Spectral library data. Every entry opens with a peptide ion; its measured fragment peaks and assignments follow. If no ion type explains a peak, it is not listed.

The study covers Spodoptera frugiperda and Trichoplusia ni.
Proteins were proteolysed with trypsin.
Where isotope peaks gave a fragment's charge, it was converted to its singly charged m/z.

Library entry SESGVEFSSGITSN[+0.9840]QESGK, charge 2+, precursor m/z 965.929
129.102	7	y1-18
189.086	7	a2
199.072	6	b2-18
204.134	7	y2
217.082	35	b2
244.129	18	int. SGV
291.168	31	y3
343.125	30	b4-18
361.134	22	b4
373.171	6	int. ESGV
402.198	6	y4-18
420.210	28	y4
442.197	10	b5-18
531.245	10	y5-17
548.269	54	y5
571.237	17	b6-18
589.247	9	b6
663.293	65	y6
750.326	46	y7
851.376	100	y8
1021.476	65	y10
1108.506	41	y11
1195.540	90	y12
1342.608	58	y13
1453.627	11	y14-18
1471.658	76	y14
Confidence: confident, 98%

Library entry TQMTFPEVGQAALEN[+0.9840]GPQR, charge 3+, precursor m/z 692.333
120.081	6	F immonium
175.119	9	y1
227.104	9	int. PE
230.114	28	b2
400.227	9	y3
444.193	11	b4-18
457.251	100	y4
572.278	53	y5
609.270	23	b5
701.320	58	y6
814.400	37	y7
885.441	41	y8
956.479	27	y9
Confidence: confident, 99%

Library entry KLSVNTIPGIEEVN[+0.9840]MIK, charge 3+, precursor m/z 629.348
129.103	2	y1-18
147.113	6	y1
155.082	8	int. PG
268.165	4	int. IPG
313.187	2	b6-18^2+
391.239	2	y3
397.211	2	int. PGIE
402.199	2	int. SVNT
428.286	2	b4
506.265	5	y4
526.251	5	int. PGIEE
542.329	7	b5
605.334	5	y5
643.378	30	b6
728.469	2	a7
734.373	9	y6
738.446	5	b7-18
756.463	15	b7
863.420	20	y7
910.536	5	b9
976.504	3	y8
1033.530	14	y9
1130.576	100	y10
Confidence: confident, 99%

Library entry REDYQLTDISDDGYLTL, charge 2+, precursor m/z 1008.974
136.076	40	Y immonium
215.139	18	y2-18
233.149	29	y2
401.177	18	b3
692.302	17	b5
805.385	26	b6
906.431	17	b7
1021.457	100	b8
1134.539	44	b9
1336.602	8	b11
1451.630	17	b12
1508.649	82	b13
1671.713	49	b14
Confidence: confident, 99%